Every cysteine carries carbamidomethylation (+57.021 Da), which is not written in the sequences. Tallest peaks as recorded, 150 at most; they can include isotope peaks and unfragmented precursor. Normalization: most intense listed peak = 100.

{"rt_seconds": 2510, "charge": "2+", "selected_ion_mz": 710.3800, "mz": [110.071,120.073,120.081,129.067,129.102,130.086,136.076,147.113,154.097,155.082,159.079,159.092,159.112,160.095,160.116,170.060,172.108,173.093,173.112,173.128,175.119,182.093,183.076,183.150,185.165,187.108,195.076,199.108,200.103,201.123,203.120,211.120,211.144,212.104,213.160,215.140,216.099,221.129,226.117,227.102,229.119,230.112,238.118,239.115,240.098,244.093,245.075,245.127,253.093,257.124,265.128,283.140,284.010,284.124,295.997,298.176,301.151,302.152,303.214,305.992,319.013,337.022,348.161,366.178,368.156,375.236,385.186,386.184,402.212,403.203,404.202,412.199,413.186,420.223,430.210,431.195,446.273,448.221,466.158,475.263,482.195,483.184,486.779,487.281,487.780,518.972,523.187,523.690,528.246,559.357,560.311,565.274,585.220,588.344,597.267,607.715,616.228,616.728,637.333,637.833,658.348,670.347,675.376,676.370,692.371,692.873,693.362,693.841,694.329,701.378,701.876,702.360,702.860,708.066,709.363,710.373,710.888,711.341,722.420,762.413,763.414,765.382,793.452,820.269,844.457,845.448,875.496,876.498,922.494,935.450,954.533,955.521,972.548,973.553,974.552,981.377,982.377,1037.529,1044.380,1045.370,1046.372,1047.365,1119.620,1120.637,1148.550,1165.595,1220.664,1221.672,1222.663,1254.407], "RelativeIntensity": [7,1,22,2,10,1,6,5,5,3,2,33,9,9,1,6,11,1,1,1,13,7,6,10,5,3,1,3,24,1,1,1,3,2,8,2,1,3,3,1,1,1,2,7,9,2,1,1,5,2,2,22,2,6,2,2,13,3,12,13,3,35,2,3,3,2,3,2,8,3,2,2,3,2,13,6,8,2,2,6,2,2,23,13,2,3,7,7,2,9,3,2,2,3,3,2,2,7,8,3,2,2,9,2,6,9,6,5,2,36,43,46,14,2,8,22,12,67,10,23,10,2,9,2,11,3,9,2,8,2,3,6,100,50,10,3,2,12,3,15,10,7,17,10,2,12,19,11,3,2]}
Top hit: QATFPISSLGDRK - good
PTMs: none
Explained intensity: 48%
Bond coverage: 10 of 12
Protein match: Protein 4.2 (EPB42, P16452)
Taxon: Homo sapiens
Measured neutral mass: 1418.745 Da
Stretches of unproven order: Q1-A2, G10-D11
Annotated peaks:
immonium F: 120.081
y1-H2O: 129.102
y1-NH3: 130.086
y1: 147.113
internal-AT-H2O: 155.082
a2: 172.108
internal-AT: 173.093
a2 13C: 173.112
internal-IS-CO: 173.128
b2-H2O: 182.093
b2-NH3: 183.076
internal-PI-CO: 183.150
b2: 200.103
internal-IS: 201.123
internal-PI: 211.144
internal-FP: 245.127
b3-H2O: 283.140
b3-NH3: 284.124
internal-PIS: 298.176
b3: 301.151
b3 13C: 302.152
y2: 303.214
a4: 420.223
b4-H2O: 430.210
b4-NH3: 431.195
b4: 448.221
y4: 475.263
y9++: 486.779
y9++ 13C: 487.281
y9++ 13C2: 487.780
b5-NH3: 528.246
y10++: 560.311
y5: 588.344
b12++: 637.333
b12++ 13C: 637.833
y6: 675.376
precursor-H2O++: 701.378
precursor-NH3++: 701.876
y7: 762.413
y7 13C: 763.414
y8: 875.496
y8 13C: 876.498
y9-H2O: 954.533
y9-NH3: 955.521
y9: 972.548
y9 13C: 973.553
y9 13C2: 974.552
y10: 1119.620
y11: 1220.664
y11 13C: 1221.672

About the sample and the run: Material from Homo sapiens was analysed. The spectra were recorded with HCD fragmentation.